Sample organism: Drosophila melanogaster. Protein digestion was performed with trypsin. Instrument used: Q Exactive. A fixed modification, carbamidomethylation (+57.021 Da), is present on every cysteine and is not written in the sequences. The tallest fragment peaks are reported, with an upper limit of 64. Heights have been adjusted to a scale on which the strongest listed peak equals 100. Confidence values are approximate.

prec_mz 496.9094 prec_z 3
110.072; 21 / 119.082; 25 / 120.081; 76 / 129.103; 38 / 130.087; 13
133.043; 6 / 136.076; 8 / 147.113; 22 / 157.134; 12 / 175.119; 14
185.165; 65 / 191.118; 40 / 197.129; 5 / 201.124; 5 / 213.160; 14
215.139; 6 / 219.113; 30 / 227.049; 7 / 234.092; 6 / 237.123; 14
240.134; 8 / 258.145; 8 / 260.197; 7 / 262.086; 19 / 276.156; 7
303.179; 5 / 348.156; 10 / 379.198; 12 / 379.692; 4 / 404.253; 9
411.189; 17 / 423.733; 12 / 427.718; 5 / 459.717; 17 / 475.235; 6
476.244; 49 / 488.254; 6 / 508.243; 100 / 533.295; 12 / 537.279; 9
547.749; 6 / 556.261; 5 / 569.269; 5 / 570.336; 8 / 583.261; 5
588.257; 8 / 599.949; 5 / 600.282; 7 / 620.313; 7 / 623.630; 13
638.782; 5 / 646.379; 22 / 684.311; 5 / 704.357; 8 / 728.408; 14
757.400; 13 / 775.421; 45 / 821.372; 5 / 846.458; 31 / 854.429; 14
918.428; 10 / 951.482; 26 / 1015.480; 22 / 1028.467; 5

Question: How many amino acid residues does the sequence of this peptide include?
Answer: Number of residues: 13.

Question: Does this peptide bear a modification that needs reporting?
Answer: Yes, the peptide bears oxidation on M8.

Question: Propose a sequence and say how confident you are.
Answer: VITCPPHM(ox)AYGAR
Certainty: high

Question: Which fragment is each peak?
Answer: 175.119 is y1 | 303.179 is y3 | 537.279 is y5 | 684.311 is y6 | 821.372 is y7 | 411.189 is y7(2+) | 918.428 is y8 | 459.717 is y8(2+) | 1015.480 is y9 | 508.243 is y9(2+) | 588.257 is y10(2+) | 638.782 is y11(2+) | 213.160 is b2 | 620.313 is y6-64 | 854.429 is y8-64 | 427.718 is y8-64(2+) | 951.482 is y9-64 | 476.244 is y9-64(2+) | 556.261 is y10-64(2+) | 185.165 is a2 | 110.072 is Imm-H | 133.043 is Imm-C(cam) | 136.076 is Imm-Y

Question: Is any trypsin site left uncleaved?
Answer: None were missed.

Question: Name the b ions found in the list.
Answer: b2.